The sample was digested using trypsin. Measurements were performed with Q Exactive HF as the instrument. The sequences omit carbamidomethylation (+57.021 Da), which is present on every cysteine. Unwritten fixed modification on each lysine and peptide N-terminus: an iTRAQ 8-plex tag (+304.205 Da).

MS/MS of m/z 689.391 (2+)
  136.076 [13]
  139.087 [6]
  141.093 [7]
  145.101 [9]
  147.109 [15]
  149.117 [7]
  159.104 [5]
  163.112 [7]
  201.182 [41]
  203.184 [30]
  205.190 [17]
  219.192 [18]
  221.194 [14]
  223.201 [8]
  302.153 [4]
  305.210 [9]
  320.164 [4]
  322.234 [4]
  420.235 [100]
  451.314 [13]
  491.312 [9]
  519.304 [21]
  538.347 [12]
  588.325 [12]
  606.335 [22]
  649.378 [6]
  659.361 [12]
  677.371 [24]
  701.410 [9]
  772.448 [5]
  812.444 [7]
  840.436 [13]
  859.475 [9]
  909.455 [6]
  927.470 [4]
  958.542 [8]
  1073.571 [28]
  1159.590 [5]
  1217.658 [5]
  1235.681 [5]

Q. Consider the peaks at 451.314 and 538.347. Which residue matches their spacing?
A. A gap of 87.033 fits serine (S), residue mass 87.032.

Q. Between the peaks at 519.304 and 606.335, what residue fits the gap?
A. The residue mass of serine (S) is 87.032, which matches the gap of 87.031.

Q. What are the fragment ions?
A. 136.076 imm(Y), 305.210 intact tag, 420.235 b1, 451.314 y1, 491.312 a2, 519.304 b2, 538.347 y2, 588.325 b3-H2O, 606.335 b3, 649.378 a4, 659.361 b4-H2O, 677.371 b4, 701.410 y3, 772.448 y4, 812.444 a5, 840.436 b5, 859.475 y5, 909.455 b6-H2O, 927.470 b6, 958.542 y6

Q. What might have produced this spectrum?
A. DVSAYSK
Estimated confidence: secure
Competing matches: n/a